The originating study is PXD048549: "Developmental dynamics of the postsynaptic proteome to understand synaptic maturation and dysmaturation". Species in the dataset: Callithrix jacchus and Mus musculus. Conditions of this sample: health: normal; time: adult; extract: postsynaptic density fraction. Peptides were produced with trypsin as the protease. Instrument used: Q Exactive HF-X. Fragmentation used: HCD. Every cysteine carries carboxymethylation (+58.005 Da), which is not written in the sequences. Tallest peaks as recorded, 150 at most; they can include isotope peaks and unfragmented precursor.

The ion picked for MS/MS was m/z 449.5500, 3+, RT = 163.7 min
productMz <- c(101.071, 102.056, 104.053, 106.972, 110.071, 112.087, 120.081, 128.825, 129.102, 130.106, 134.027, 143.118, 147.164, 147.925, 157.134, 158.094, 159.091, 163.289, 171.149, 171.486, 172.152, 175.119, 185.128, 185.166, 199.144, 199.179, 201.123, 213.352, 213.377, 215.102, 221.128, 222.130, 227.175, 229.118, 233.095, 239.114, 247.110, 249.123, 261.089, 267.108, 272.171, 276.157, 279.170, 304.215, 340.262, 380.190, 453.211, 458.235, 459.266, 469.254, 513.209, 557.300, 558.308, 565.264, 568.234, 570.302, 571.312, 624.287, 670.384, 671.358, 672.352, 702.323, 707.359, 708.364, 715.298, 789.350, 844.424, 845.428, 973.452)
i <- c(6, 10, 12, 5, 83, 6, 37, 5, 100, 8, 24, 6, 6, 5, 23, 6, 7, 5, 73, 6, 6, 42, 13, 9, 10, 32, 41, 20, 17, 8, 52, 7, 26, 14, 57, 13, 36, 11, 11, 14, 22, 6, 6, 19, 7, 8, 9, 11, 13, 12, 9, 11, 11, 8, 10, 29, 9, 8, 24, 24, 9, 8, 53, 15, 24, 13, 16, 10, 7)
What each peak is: y1 +R 175.119; y3 +FF 469.254; y4 +T 570.302; y5 +H 707.359; y6 +H 844.424; y7 +E 973.452; y9^2 +CI 624.287; b2 +VC 261.089; y1-NH3 158.094; a2 233.095; internal IEH 380.190; imm. E 102.056; imm. H 110.071; imm. R-NH3 112.087; imm. F 120.081; y5 iso1 708.364; y6 iso1 845.428
Rank 1: VCIEHHTFFR (99%)
Elemental formula: C61H87N17O16S
Bond coverage: 8 of 9
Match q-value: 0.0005
Measured neutral mass: 1345.628 Da
Order not fixed by the main ion series: none